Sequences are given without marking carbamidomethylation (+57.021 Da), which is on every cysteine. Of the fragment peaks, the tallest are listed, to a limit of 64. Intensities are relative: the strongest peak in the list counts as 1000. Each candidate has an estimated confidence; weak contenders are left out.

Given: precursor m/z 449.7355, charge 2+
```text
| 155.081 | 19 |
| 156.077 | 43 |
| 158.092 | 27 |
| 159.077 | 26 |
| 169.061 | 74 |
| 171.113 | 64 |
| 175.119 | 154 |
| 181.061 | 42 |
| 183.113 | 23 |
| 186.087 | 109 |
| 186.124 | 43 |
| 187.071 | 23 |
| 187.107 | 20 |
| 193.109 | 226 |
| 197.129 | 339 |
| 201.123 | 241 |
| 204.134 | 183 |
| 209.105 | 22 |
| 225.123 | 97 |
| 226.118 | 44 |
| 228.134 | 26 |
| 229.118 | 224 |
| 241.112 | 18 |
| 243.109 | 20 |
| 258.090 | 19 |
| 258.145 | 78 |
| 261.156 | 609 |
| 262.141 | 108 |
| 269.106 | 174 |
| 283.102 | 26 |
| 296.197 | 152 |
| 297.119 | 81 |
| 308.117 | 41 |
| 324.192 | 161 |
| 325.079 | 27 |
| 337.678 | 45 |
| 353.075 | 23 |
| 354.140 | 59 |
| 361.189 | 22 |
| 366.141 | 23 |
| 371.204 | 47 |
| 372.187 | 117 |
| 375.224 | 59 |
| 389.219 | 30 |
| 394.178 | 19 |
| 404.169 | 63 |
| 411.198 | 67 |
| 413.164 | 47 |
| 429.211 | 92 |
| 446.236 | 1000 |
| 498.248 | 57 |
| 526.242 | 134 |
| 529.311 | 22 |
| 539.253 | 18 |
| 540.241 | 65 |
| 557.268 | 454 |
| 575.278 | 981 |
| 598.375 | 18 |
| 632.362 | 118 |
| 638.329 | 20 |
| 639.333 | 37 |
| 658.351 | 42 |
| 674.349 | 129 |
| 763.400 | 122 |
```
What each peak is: [(204.134, "y2 +GK"), (261.156, "y3 +G"), (389.219, "y4 +Q"), (446.236, "y5 +G"), (575.278, "y6 +E"), (674.349, "y7 +V"), (337.678, "y7++"), (225.123, "b2 +(pyro)-QL"), (324.192, "b3 +V"), (186.124, "y2-H2O"), (187.107, "y2-NH3"), (371.204, "y4-H2O"), (372.187, "y4-NH3"), (429.211, "y5-NH3"), (557.268, "y6-H2O"), (197.129, "a2"), (296.197, "a3"), (158.092, "GQ-CO internal"), (159.077, "EG-CO internal"), (169.061, "EG-H2O internal"), (186.087, "GQ internal"), (187.071, "EG internal"), (201.123, "VE-CO internal"), (229.118, "VE internal"), (243.109, "GQG internal")]
Peptide call: (pyro)-QLVEGQGGK (secure, 99%)
PTMs: cyclisation to pyroglutamate on the N-terminus | Formula: C38H63N11O14 | Explained intensity: 70% | Bond coverage: 6 of 8 | Species: Ruegeria pomeroyi | Precursor neutral mass: 897.456 Da
Another precursor seems to contribute: HMSGLLDK (2+, m/z 450.73): y2 262.141, b2 269.106, y3 375.224, b4 413.164, b5 526.242, y6 632.362, b6 639.333, y7 763.400

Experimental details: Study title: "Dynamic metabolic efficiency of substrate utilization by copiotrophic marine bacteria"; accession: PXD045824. The study's record names Alteromonas macleodii and Ruegeria pomeroyi DSS-3. Experimental condition: strain: DSS-3; material: cells; medium: acetate. The proteins had been digested by trypsin. Which instrument? Orbitrap Fusion.